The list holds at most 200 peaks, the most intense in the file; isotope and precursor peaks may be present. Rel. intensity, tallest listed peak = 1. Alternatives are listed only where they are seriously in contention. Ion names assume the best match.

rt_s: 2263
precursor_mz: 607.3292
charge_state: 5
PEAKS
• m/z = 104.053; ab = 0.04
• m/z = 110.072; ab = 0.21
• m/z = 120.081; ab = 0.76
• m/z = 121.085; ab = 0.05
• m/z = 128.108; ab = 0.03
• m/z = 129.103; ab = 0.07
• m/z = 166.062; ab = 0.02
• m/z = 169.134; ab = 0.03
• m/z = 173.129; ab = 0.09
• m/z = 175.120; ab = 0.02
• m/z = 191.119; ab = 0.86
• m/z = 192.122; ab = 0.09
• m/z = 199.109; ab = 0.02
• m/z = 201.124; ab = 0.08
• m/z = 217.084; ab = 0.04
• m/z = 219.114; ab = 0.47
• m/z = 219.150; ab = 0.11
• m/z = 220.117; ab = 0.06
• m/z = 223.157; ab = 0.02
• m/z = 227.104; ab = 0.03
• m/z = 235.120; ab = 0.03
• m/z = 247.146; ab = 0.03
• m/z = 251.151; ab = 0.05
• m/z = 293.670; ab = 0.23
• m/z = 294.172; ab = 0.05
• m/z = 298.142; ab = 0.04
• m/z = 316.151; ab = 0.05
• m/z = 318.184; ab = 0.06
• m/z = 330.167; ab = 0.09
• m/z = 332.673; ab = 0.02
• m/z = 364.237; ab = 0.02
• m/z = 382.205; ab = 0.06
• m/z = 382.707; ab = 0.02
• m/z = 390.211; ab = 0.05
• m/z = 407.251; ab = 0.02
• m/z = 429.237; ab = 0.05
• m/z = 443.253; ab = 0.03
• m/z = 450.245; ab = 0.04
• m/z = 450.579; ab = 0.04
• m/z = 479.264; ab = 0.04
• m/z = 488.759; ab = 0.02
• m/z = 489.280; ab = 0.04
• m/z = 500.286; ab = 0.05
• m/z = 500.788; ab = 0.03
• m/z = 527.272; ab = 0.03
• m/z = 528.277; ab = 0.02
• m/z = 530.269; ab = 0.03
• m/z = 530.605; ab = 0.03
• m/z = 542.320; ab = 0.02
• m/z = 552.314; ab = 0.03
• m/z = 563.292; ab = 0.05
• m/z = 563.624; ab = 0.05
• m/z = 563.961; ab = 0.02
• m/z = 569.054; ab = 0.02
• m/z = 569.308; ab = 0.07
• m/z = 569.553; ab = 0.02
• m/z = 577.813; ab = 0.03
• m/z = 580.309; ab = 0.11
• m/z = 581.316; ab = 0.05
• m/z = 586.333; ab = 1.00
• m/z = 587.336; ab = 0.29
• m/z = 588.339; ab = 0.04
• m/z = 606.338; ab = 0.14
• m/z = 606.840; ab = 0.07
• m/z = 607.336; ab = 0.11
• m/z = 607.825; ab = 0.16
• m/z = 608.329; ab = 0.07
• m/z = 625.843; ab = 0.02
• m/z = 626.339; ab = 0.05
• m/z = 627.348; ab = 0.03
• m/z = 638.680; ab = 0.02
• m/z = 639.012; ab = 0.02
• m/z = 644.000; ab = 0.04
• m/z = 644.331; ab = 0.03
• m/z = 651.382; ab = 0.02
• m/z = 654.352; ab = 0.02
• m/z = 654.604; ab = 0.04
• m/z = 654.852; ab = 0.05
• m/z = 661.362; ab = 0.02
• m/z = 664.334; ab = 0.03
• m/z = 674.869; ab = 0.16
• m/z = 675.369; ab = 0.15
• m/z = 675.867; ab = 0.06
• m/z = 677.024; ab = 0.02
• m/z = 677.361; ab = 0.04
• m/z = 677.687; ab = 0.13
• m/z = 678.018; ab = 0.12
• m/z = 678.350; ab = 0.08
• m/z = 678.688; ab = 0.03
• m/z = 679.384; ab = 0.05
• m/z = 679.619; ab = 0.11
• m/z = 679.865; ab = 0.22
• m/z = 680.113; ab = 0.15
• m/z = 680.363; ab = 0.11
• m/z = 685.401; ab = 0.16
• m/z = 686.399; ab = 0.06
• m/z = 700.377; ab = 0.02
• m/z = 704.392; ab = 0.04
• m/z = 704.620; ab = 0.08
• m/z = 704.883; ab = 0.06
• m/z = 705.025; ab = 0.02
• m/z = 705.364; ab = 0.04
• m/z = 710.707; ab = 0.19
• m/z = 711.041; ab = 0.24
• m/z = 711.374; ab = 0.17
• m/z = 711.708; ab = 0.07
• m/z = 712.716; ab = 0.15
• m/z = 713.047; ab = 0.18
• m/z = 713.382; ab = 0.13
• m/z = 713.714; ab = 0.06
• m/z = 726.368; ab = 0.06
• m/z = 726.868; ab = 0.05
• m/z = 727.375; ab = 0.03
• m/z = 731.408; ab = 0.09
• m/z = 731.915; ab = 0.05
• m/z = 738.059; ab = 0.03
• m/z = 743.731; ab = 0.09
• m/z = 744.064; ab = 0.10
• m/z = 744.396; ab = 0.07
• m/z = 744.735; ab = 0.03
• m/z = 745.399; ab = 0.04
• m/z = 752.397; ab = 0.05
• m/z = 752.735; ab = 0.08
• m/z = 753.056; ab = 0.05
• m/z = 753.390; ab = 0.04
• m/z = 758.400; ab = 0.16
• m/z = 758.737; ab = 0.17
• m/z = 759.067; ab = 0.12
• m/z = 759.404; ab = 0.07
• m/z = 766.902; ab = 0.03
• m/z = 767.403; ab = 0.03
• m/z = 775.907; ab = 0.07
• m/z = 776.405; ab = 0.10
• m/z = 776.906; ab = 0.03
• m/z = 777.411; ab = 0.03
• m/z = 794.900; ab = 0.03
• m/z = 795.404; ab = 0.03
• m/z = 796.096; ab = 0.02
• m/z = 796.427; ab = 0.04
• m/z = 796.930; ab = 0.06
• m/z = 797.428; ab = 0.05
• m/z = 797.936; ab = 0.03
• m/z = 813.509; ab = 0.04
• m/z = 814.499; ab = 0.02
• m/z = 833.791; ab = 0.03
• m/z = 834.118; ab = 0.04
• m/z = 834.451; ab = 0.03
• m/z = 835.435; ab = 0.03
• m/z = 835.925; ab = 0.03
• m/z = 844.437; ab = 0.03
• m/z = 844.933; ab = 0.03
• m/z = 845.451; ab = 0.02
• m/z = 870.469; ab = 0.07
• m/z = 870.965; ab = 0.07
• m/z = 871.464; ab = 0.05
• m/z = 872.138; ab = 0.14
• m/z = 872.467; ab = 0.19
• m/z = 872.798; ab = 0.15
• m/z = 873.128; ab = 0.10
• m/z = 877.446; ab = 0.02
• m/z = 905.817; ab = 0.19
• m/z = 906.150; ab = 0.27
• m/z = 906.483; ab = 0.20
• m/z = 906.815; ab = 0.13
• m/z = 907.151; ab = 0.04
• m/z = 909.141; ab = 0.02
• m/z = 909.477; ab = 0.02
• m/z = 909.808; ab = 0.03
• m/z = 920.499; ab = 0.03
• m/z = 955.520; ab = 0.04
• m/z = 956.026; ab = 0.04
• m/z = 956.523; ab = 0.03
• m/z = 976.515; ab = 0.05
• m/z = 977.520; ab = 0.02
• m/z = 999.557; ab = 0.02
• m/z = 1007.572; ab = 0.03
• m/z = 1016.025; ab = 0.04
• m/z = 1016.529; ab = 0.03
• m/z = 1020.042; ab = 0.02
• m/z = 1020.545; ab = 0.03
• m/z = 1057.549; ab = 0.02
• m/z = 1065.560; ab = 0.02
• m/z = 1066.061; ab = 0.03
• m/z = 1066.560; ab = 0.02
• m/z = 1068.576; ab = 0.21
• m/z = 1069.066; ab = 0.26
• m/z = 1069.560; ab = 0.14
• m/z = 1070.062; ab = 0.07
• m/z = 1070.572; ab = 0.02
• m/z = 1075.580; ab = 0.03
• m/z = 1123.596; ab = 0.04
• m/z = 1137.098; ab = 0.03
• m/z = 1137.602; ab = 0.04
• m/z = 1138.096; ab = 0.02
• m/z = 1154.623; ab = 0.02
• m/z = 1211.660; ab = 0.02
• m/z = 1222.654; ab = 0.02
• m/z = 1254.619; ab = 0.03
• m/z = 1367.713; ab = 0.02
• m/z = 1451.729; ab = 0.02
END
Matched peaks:
y1	175.120
y3	390.211
y4	489.280
y5	586.333
y5²⁺	293.670
y6	685.401
y7	813.509
y7²⁺	407.251
y9	1007.572
y11	1211.660
y12²⁺	674.869
y12³⁺	450.245
y13²⁺	731.408
y14²⁺	796.930
y15²⁺	870.469
y17²⁺	955.520
y18²⁺	1020.042
y19²⁺	1068.576
y19³⁺	712.716
y20²⁺	1137.098
y20³⁺	758.400
y21³⁺	796.096
y22³⁺	833.791
y23³⁺	872.138
y24³⁺	905.817
b2	219.114
b3	318.184
b10	1123.596
y5-NH3	569.308
a2	191.119
int. VT-CO	173.129
int. PE-CO	199.109
int. VT	201.124
int. TD	217.084
int. FV-CO	219.150
int. IH-CO	223.157
int. PE	227.104
int. HP	235.120
int. FV	247.146
int. IH	251.151
int. PEA	298.142
int. VTD	316.151
int. TDL	330.167
int. LIH	364.237
int. VTDL	429.237
int. TDLI	443.253
int. DLIH	479.264
imm M	104.053
imm H	110.072
imm F	120.081
imm F+i	121.085
a2+i	192.122
b2+i	220.117
y5²⁺+i	294.172
y12³⁺+i	450.579
y5+i	587.336
y5+2i	588.339
y12²⁺+i	675.369
y12²⁺+2i	675.867
y6+i	686.399
y19³⁺+i	713.047
y19³⁺+2i	713.382
y19³⁺+3i	713.714
y13²⁺+i	731.915
y20³⁺+i	758.737
y20³⁺+2i	759.067
y20³⁺+3i	759.404
y21³⁺+i	796.427
y14²⁺+i	797.428
y14²⁺+2i	797.936
y22³⁺+i	834.118
y22³⁺+2i	834.451
y15²⁺+i	870.965
y15²⁺+2i	871.464
y23³⁺+i	872.467
y23³⁺+2i	872.798
y23³⁺+3i	873.128
y24³⁺+i	906.150
y24³⁺+2i	906.483
y24³⁺+3i	906.815
y17²⁺+i	956.026
y17²⁺+2i	956.523
y18²⁺+i	1020.545
y20²⁺+i	1137.602
y20²⁺+2i	1138.096
Interpretation: AFVTDLIHPEAVFMLHGFGHKVPVQSR (prob. 99%)
Calculated monoisotopic mass: 3031.5855 Da
Cleavages seen: 21 of 26
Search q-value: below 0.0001
From protein: Thiosulfate reductase / polysulfide reductase chain A (SAMN02745219_00144, A0A1M6AHT1)
Residues: 632-658

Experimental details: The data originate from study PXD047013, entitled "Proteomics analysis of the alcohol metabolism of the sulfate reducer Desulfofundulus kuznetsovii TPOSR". Sample: Desulfofundulus sp. TPOSR. Sample details: strain: TPOSR (DSM 110707); genome: GCF_011393055.1; material: cells; treatment: lactate (20 mM) as electron donor; time: mid-exponential phase. Digested with trypsin. Mass spectrometer Orbitrap Exploris 480, fragmentation HCD.